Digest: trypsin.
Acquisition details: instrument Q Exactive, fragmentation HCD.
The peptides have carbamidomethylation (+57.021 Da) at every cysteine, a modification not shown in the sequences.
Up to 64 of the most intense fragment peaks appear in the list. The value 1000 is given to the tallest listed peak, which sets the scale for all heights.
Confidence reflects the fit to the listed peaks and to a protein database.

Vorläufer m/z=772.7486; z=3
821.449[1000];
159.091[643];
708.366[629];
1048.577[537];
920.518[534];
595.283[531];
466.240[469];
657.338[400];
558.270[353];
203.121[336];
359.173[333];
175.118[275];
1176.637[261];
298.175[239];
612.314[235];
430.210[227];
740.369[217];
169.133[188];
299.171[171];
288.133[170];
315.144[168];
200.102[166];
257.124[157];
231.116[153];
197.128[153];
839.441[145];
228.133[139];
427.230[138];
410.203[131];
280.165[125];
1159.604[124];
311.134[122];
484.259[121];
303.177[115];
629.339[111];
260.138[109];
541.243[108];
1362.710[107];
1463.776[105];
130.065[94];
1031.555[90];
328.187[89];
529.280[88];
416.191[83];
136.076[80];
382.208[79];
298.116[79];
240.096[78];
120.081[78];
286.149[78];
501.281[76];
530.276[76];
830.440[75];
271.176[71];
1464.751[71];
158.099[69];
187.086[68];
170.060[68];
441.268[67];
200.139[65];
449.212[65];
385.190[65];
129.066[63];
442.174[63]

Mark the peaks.
y1+ +R	175.118
y2+ +Q	303.177
y3+ +Y	466.240
y4+ +E	595.283
y5+ +L	708.366
y6+ +L	821.449
y7+ +V	920.518
y8+ +Q	1048.577
y9+ +Q	1176.637
y10+ +W	1362.710
y11+ +T	1463.776
y13++ +PV	830.440
b2+ +MV	231.116
b3+ +Q	359.173
b4+ +A	430.210
b6+ +GA	558.270
b7+ +V	657.338
y2-NH3+	286.149
y3-NH3+	449.212
y8-NH3+	1031.555
y9-NH3+	1159.604
b6-NH3+	541.243
a2+	203.121
a6+	530.276
a7+	629.339
int AG	129.066
int VP-CO	169.133
int VP	197.128
int QA	200.102
int VQ-CO	200.139
int VQ	228.133
int QQ	257.124
int TW-CO	260.138
int PVT-H2O	280.165
int TW	288.133
int PVT	298.175
int VQA	299.171
int WQ	315.144
int TWQ	416.191
int PVTWQ	612.314
int PVTWQQ	740.369
Imm-Y	136.076
Imm-W	159.091

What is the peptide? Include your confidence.
MVQAGAVPVTWQQVLLEYQR [confident, 99%]

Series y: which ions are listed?
y1, y2, y3, y4, y5, y6, y7, y8, y9, y10, y11 and y13.

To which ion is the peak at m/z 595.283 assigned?
Peak m/z 595.283 -> y4+: the last 4 residues (EYQR), charge 1+.

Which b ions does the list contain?
b2, b3, b4, b6 and b7.

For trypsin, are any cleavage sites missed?
The peptide contains none.